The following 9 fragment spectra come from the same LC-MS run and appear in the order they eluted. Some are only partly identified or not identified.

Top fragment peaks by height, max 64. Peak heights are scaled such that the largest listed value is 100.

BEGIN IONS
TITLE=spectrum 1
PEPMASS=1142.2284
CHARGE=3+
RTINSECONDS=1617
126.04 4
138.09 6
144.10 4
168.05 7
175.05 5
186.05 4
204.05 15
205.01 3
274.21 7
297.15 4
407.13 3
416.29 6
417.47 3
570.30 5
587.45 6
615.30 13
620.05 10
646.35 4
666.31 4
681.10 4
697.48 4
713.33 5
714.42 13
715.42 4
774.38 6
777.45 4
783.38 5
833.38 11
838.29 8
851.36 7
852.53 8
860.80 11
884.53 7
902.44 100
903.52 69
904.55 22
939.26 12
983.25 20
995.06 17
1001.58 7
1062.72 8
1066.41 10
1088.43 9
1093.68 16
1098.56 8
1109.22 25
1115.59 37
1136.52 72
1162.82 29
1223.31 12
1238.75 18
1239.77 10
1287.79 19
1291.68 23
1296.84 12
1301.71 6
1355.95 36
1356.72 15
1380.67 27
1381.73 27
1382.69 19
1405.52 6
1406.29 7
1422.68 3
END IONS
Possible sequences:
1. NLSYHVHKEVPGADRYQEAEPGIPGSTTSQR picked at isotope +1: 0.60
2. NLSYHVHKEVPGADRYQ[Deamidated]EAEPGIPGSTTSQR: 0.25
Explained peaks (top candidate):
y1 175.05
b5 615.30
b6-NH3 697.48
b6 714.42
b14++ 774.38
y8 833.38
b7 851.36
y16++ 860.80
y17++ 939.26
y27+++ 983.25
b18++ 1062.72
y29+++ 1066.41
y21++ 1109.22
b20++ 1162.82
y23++ 1223.31
y25++ 1355.95
y26++ 1405.52

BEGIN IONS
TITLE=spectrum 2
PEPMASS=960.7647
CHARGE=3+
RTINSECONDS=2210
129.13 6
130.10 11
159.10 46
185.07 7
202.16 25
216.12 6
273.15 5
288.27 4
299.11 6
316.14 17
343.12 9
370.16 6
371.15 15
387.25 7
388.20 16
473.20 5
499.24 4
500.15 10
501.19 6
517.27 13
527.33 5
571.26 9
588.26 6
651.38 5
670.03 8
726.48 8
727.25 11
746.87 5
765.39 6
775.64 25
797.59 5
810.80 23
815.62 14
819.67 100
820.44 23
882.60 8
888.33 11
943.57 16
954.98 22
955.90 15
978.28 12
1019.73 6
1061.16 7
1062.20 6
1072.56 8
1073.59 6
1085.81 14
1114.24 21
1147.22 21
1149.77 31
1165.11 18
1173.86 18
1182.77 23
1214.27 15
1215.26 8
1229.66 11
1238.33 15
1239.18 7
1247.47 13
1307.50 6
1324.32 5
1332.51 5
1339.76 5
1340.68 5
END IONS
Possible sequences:
1. SNWEAGNTFTC[Dioxidation]SVLHEGLHNHHTEK: 0.80
Explained peaks:
y1-H2O 129.13
y1-NH3 130.10
imm W 159.10
b2-NH3 185.07
b2 202.16
b3-H2O 370.16
b3-NH3 371.15
b3 388.20
b4-H2O 499.24
b4-NH3 500.15
b4 517.27
b5-NH3 571.26
b5 588.26
y5 651.38
y11++ 670.03
y12++ 726.48
y6 765.39
y14++ 819.67
parent-H2O+++ 954.98
y9 1072.56
y9 isotope 1073.59
y20++ 1147.22
y21++ 1182.77
y22-H2O++ 1238.33
y22++ 1247.47

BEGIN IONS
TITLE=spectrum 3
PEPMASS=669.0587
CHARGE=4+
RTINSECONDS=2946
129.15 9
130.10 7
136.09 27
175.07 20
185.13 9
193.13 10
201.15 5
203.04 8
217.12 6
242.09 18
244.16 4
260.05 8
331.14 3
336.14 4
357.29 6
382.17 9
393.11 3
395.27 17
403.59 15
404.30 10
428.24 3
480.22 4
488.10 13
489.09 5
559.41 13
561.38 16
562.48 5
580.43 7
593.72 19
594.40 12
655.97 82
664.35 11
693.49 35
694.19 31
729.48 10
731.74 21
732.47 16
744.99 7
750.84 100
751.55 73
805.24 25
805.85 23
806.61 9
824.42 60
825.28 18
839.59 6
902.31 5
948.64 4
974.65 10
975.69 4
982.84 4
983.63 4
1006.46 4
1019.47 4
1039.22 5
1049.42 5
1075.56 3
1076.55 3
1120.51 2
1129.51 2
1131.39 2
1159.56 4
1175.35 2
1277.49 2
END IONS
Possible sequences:
1. DSGYGDIWCPDRGEFPAPPGSHRR picked at isotope +1: 0.99
PTMs: none
Intensity explained: 59%
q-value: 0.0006
Explained peaks:
imm Y 136.09
y1 175.07
b2-H2O 185.13
b2 203.04
b3-H2O 242.09
b3 260.05
y2 331.14
y7++ 403.59
b5 480.22
y9++ 488.10
y15+++ 559.41
y10++ 561.38
y16+++ 593.72
y5-H2O 594.40
y17+++ 655.97
parent-H2O++++ 664.35
y18+++ 693.49
y13++ 732.47
y20+++ 750.84
y21+++ 805.24
y22+++ 824.42
y9 974.65
y9 isotope 975.69
b10-H2O 1076.55

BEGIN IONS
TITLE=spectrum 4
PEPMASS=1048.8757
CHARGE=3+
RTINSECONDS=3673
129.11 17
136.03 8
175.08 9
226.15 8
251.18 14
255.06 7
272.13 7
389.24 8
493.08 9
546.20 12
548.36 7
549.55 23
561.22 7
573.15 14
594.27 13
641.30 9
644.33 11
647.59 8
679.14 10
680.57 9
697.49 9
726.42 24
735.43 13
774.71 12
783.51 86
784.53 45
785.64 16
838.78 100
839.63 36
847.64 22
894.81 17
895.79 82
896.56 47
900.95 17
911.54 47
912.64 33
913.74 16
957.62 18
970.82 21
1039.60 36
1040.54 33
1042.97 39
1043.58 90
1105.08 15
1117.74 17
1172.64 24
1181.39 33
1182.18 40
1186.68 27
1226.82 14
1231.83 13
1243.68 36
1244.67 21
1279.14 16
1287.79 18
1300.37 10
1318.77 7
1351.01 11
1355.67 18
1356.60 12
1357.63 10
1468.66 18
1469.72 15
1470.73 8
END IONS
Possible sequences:
1. SNNETLPDRQ[Deamidated]AELPGAYTFKQPLSLTPR: 0.60
2. SNNETLPDRQAELPGAYTFKQPLSLTPR picked at isotope +1: 0.15
Explained peaks (top candidate):
imm Y 136.03
y1 175.08
y2-NH3 255.06
y2 272.13
b5 546.20
b6-H2O 641.30
y11++ 644.33
b12++ 679.14
b13++ 735.43
y7 783.51
y7 isotope 784.53
y15++ 838.78
y16++ or y24-H2O+++ 894.81
y24+++ 900.95
y8 911.54
y8 isotope 912.64
y9 1039.60
parent-H2O+++ 1042.97
b20++ 1117.74
b21-H2O++ 1172.64
b21++ 1181.39
y10 1186.68
y22++ 1243.68
y11 1287.79
y23++ 1300.37
y24++ 1351.01

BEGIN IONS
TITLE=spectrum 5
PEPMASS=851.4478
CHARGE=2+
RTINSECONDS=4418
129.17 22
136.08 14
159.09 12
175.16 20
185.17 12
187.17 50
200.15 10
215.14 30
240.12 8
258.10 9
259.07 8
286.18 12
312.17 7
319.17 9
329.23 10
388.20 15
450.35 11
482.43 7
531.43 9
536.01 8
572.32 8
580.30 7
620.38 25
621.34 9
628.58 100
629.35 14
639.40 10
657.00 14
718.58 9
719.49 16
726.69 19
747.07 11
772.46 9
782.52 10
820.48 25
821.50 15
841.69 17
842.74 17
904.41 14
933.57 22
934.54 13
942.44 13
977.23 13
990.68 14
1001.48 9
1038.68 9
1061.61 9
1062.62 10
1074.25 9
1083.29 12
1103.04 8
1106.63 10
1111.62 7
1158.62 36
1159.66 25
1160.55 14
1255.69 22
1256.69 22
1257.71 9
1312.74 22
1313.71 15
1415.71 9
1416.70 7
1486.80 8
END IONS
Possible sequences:
1. TIACGPPQLTVGLMGSR picked at isotope +1: 0.99
PTMs: none
Intensity explained: 56%
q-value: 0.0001
Explained peaks:
y1 175.16
a2 187.17
b2 215.14
a3 258.10
b3 286.18
y3 319.17
y4 450.35
y10++ 531.43
y11++ 580.30
y6 620.38
y6 isotope 621.34
y12++ 628.58
y13++ 657.00
y7 719.49
y8 820.48
y8 isotope 821.50
y9 933.57
y9 isotope 934.54
y10 1061.61
y11 1158.62
y11 isotope 1159.66
y12 1255.69
y13 1312.74
y13 isotope 1313.71
y14 1415.71
y14 isotope 1416.70
y15 1486.80

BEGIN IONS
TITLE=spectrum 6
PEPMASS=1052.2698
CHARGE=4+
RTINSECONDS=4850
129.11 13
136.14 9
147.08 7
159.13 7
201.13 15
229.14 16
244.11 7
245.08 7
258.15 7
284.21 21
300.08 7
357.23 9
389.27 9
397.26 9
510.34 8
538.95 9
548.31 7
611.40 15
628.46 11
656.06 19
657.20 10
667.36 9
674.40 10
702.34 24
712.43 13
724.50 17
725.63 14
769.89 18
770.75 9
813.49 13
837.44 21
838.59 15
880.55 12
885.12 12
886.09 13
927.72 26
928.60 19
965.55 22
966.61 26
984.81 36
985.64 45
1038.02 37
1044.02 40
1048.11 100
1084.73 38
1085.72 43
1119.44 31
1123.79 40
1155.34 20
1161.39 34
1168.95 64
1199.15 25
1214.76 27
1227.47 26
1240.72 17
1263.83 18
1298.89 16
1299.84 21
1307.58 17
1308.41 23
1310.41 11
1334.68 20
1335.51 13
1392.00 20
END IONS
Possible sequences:
1. TSDNFHPVFQHLDSTQNPEN[Deamidated]KPTEEFAQEIITLIHK: 0.35
2. TSDNFHPVFQHLDSTQNPENKPTEEFAQ[Deamidated]EIITLIHK: 0.25
3. TSDNFHPVFQHLDSTQNPENKPTEEFAQEIITLIHK picked at isotope +1: 0.15
4. TSDNFHPVFQHLDSTQN[Deamidated]PENKPTEEFAQEIITLIHK: 0.10
Explained peaks (top candidate):
y1-H2O 129.11
y1 147.08
y2 284.21
y3 397.26
y4 510.34
y5 611.40
b11++ 656.06
a6 674.40
b6 702.34
b12++ 712.43
y6 724.50
b13++ 769.89
b14++ or b21+++ 813.49
y7 837.44
b8-H2O 880.55
y15++ 885.12
y8 966.61
b17++ 984.81
parent-H2O++++ 1048.11
y19++ 1119.44
b29+++ 1123.79
y30+++ 1168.95
y31+++ 1214.76
y21++ 1240.72
y32+++ 1263.83
y23++ 1334.68

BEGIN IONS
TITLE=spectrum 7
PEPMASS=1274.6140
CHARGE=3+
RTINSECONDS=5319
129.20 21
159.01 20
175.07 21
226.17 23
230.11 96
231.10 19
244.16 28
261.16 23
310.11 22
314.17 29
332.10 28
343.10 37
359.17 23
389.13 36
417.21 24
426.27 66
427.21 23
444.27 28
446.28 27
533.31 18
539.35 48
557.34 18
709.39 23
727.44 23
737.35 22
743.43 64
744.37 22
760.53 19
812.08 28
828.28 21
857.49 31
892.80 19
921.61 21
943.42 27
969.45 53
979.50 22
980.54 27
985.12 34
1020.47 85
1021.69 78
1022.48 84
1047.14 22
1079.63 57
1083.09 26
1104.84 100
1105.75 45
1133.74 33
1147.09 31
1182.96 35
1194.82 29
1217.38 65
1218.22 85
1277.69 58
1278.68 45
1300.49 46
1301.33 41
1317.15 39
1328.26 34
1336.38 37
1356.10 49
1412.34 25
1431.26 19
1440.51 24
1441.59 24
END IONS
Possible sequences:
1. TQLTIGLSEYENPVHSPYTSYYGSIYNPLSSPSR picked at isotope +1: 0.40
2. TQLTIGLSEYEN[Deamidated]PVHSPYTSYYGSIYNPLSSPSR: 0.35
Explained peaks (top candidate):
y1 175.07
b2 230.11
y2-H2O 244.16
b3 343.10
y3 359.17
b4-H2O 426.27
b4 444.27
y4 446.28
y5 533.31
b5-H2O 539.35
b5 557.34
b7-H2O 709.39
b7 727.44
y7 743.43
y7 isotope 744.37
y8 857.49
b9 943.42
y9 1020.47
y10 1133.74
y12 1277.69
y12 isotope 1278.68

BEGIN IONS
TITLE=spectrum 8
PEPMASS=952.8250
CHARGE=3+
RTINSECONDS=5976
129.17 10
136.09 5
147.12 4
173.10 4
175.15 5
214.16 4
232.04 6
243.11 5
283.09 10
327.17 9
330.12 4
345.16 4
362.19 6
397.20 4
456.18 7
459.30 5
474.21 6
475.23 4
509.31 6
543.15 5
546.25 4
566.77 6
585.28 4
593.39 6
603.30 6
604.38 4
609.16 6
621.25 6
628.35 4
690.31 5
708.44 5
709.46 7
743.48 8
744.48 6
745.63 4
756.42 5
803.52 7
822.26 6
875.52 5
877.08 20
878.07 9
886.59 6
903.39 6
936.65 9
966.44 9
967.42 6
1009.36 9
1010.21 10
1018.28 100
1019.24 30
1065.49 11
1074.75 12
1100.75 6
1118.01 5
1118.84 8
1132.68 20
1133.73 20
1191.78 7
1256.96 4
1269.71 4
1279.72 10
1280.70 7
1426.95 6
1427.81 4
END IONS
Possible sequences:
1. SGSLEFSIPGQPNDFFPVQVSFISKK picked at isotope +1: 0.90
PTMs: none
Intensity explained: 51%
Explained peaks:
y1-H2O 129.17
y1 147.12
b3-H2O 214.16
b3 232.04
b4-H2O 327.17
b4 345.16
y3 362.19
b5-H2O 456.18
b5 474.21
b6-H2O 603.30
b6 621.25
b7-H2O 690.31
b7 708.44
y6 709.46
y15++ 877.08
y8 936.65
y18-H2O++ or y18-NH3++ 1009.36
y18++ 1018.28
y19++ 1074.75
y10 1132.68
y11 1279.72
y11 isotope 1280.70
y12 1426.95
y12 isotope 1427.81

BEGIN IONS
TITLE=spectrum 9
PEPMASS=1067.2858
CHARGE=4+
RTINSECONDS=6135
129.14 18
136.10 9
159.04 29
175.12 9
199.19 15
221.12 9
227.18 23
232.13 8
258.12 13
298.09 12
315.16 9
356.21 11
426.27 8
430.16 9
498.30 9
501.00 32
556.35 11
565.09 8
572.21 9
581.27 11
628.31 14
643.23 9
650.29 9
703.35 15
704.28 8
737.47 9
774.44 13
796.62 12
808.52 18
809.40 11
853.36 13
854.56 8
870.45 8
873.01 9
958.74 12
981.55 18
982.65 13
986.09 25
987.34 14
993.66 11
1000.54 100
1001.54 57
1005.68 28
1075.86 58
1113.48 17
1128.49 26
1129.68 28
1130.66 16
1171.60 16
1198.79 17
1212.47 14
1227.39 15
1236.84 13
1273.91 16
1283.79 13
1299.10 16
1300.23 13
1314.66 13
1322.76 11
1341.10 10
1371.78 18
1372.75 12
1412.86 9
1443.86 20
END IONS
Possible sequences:
1. LLEPCSPIPILTDAHELQPQAEGIQEAGWQPEAGTEALGR picked at isotope +1: 0.85
PTMs: none
Intensity explained: 49%
Explained peaks:
imm W 159.04
y1 175.12
a2 199.19
b2 227.18
y2 232.13
b3 356.21
y10++ 501.00
b5 556.35
y6-H2O 628.31
b6 643.23
y7 703.35
y7 isotope 704.28
y8 774.44
b8 853.36
b8 isotope 854.56
y27+++ 958.74
b18++ 986.09
y10 1000.54
y10 isotope 1001.54
y11 1128.49
b22++ 1198.79
b23++ 1227.39
b24++ 1283.79
y12 1314.66
y13 1371.78
y13 isotope 1372.75

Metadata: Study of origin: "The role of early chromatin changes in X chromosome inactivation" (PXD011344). Taxonomy: Mus musculus. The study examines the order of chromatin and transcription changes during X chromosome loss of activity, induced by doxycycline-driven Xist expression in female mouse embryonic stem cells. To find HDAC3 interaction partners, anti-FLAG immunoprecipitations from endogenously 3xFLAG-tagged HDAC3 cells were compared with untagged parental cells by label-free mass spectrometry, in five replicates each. Conditions of this sample: strain: TX1072 female embryonic stem cell line or derived clone; material: embryonic stem cell nuclear extract; extract: anti-FLAG immunoprecipitation, on-bead digest. The proteins were cleaved with trypsin. Fragmentation by HCD; spectra measured on Orbitrap Fusion. Fragment masses are of low resolution, good to about 0.5 m/z.